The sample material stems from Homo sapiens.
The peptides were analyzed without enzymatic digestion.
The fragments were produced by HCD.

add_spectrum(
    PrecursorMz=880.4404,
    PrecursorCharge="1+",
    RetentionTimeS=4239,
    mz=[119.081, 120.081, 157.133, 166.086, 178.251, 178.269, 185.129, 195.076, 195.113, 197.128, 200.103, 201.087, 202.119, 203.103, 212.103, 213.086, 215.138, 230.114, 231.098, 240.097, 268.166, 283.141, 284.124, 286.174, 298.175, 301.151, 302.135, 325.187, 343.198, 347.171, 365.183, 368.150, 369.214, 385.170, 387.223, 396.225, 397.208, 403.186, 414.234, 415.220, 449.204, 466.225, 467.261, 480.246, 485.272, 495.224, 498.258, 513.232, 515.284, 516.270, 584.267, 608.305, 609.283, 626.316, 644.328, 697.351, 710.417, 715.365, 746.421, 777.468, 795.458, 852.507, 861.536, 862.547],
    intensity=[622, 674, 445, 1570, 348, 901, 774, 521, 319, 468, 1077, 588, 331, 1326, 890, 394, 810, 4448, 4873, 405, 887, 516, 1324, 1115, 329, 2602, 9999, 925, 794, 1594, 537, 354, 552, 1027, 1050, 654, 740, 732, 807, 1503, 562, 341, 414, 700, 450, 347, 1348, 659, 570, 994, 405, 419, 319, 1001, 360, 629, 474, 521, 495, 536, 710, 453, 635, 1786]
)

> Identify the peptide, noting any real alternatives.
TEALTQAF
P(correct): 99%

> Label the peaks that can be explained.
y1 166.086 | y3 365.183 | y4 466.225 | b2 231.098 | b3 302.135 | b4 415.220 | b5 516.270 | b6 644.328 | b7 715.365 | y3-H2O 347.171 | y4-NH3 449.204 | b4-H2O 397.208 | b5-H2O 498.258 | b6-H2O 626.316 | b7-H2O 697.351 | a2 203.103 | a4 387.223 | internal-AL-CO 157.133 | internal-AL 185.129 | internal-LT-H2O 197.128 | internal-QA 200.103 | internal-EA 201.087 | internal-TQ-CO 202.119 | internal-TQ-H2O 212.103 | internal-LT 215.138 | internal-TQ 230.114 | internal-ALT-H2O 268.166 | internal-TQA-H2O 283.141 | internal-ALT 286.174 | internal-TQA 301.151 | internal-LTQ-H2O 325.187 | internal-LTQ 343.198 | internal-ALTQ 414.234 | imm(F) 120.081

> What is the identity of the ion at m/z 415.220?
At m/z 415.220 the ion is b4, which denotes the first 4 residues (TEAL), charge 1+.

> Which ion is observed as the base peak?
The ion b3 gives the peak at m/z 302.135; it corresponds to the first 3 residues (TEA), charge 1+.

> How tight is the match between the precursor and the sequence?
The error is -0.8 ppm, given a calculated m/z of 880.4411.